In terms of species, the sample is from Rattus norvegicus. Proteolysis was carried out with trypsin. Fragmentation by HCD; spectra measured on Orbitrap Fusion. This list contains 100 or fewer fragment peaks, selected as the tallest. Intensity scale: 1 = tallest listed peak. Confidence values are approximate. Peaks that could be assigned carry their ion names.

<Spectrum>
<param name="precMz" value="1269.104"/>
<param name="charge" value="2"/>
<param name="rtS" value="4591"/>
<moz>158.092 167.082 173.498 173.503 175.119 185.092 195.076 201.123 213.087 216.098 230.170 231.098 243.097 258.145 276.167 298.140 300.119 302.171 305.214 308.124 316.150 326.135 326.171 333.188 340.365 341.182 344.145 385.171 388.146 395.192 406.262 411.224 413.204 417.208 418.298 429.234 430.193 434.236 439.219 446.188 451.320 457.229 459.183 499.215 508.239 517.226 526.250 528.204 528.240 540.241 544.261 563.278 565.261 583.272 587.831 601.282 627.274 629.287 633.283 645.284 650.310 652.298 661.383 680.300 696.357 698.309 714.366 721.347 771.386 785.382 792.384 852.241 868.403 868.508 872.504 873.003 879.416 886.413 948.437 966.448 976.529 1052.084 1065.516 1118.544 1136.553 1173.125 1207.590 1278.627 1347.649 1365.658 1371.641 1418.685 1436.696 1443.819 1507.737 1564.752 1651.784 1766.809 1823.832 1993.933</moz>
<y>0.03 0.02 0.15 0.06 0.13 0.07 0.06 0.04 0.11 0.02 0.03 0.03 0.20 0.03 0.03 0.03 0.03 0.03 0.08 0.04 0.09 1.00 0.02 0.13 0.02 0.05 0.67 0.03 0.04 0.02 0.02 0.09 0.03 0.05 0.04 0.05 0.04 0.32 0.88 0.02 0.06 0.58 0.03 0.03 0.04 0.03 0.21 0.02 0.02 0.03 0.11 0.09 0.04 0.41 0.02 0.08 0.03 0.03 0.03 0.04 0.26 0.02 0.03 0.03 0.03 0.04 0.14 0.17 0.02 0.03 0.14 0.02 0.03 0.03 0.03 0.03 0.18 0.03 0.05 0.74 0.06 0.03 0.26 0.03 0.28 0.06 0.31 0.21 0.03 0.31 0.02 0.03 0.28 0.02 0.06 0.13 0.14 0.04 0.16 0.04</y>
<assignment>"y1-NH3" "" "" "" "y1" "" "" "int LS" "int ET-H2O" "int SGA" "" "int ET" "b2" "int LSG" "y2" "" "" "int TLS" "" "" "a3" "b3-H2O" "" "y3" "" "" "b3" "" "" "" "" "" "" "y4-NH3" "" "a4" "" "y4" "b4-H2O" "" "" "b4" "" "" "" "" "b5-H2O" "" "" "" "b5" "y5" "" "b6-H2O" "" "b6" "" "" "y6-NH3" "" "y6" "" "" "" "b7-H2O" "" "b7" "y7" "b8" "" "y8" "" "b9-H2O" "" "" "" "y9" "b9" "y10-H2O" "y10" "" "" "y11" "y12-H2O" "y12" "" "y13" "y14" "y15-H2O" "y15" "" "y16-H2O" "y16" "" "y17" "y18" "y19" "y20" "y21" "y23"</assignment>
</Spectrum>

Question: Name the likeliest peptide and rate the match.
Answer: (ac)-AETLSGLGDSGAASAAAVSSAASETGTR (prob. 99%)

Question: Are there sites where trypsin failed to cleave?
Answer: Missed sites: 0.

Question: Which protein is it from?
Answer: Scaffold attachment factor B1 (Safb, O88453), residues 2 to 29.

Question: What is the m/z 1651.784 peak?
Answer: m/z 1651.784 is labelled y19, which refers to the last 19 residues (SGAASAAAVSSAASETGTR), charge 1+.